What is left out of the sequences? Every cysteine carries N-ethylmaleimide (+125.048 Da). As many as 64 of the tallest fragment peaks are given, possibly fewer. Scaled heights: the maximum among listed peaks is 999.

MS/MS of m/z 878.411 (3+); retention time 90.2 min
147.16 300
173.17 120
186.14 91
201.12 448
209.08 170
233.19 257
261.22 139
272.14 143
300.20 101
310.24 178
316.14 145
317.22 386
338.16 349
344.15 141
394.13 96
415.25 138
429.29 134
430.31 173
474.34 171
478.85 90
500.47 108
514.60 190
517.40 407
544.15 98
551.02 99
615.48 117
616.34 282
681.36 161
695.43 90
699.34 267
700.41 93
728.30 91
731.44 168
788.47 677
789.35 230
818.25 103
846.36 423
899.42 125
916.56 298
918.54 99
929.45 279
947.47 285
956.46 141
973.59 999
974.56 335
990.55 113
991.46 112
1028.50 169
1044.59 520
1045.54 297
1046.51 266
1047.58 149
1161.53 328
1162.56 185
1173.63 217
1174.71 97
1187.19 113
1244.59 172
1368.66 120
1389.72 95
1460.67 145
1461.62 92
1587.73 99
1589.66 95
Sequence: AHEPTYFTVDCAEAGQGDVSIGIK, 0.99
Modified residues: only the fixed ones
Calculated monoisotopic mass: 2632.2115 Da
Matched intensity: 71%
From protein: Filamin-A (FLNA, P21333)
Species: Homo sapiens
Neutral mass: 2632.211 Da
Order not fixed by the main ion series: A1-H2, P4-Y6, G22-I23
Interpreted peaks: y1 (147.16); b2 (209.08); y3-NH3 (300.20); a3 (310.24); y3 (317.22); b3 (338.16); y4 (430.31); b8^2 (474.34); y5 (517.40); y6 (616.34); b6-H2O (681.36); b11^2 (695.43); b6 (699.34); b6 iso1 (700.41); y7 (731.44); y8 (788.47); y8 iso1 (789.35); b7 (846.36); y9-NH3 (899.42); y9 (916.56); b8-H2O (929.45); b8 (947.47); y10-NH3 (956.46); y10 (973.59); y10 iso1 (974.56); b9-H2O (1028.50); y11 (1044.59); y11 iso1 (1045.54); b10 (1161.53); b10 iso1 (1162.56); y12 (1173.63); y12 iso1 (1174.71); b11 (1389.72); b12 (1460.67); b12 iso1 (1461.62); y15 (1587.73); b13 (1589.66)

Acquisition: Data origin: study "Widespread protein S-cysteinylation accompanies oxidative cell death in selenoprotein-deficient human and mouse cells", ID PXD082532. Species in the dataset: Homo sapiens and Mus musculus. Experimental condition: extract: in-gel tryptic digest. Enzyme: trypsin. Fragmentation by HCD; spectra measured on Orbitrap Fusion Lumos. Fragment tolerance: 0.5 m/z.